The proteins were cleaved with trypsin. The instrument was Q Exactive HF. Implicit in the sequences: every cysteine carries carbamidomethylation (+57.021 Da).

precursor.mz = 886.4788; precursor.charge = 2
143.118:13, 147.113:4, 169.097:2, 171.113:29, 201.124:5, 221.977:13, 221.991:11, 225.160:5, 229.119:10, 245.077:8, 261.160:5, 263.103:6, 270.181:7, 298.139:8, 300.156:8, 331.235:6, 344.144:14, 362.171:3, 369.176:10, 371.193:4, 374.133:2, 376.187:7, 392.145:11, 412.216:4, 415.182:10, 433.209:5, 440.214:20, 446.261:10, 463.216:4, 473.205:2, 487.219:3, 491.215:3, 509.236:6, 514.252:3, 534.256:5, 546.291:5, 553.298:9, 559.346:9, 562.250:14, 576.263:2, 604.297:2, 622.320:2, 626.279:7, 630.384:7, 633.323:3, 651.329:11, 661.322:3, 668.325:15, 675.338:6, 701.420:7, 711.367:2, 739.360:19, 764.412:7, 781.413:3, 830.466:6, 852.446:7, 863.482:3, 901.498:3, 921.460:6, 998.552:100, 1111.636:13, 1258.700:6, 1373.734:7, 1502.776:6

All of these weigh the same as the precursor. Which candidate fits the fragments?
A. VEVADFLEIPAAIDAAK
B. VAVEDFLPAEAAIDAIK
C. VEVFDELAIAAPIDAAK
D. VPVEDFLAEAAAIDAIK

B. b and y ions matched in the spectrum: 8 for A, 17 for B, 2 for C and 7 for D.

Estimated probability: 99%
Fragment matches: 143.118 (a2); 147.113 (y1); 169.097 (int(PA)); 171.113 (b2); 201.124 (int(VE-CO)); 229.119 (int(VE)); 245.077 (int(ED)); 261.160 (int(FL)); 263.103 (int(DF)); 270.181 (b3); 298.139 (int(PAE)); 300.156 (int(AVE)); 331.235 (y3); 344.144 (int(VED)); 369.176 (int(PAEA)); 371.193 (int(AAID)); 374.133 (int(EDF-H2O)); 376.187 (int(DFL)); 392.145 (int(EDF)); 415.182 (int(AVED)); 440.214 (int(PAEAA)); 446.261 (y4); 491.215 (int(VEDF)); 514.252 (b5); 553.298 (int(PAEAAI)); 559.346 (y5); 630.384 (y6); 633.323 (a6); 661.322 (b6); 701.420 (y7); 830.466 (y8); 901.498 (y9); 998.552 (y10); 1111.636 (y11); 1258.700 (y12); 1373.734 (y13); 1502.776 (y14)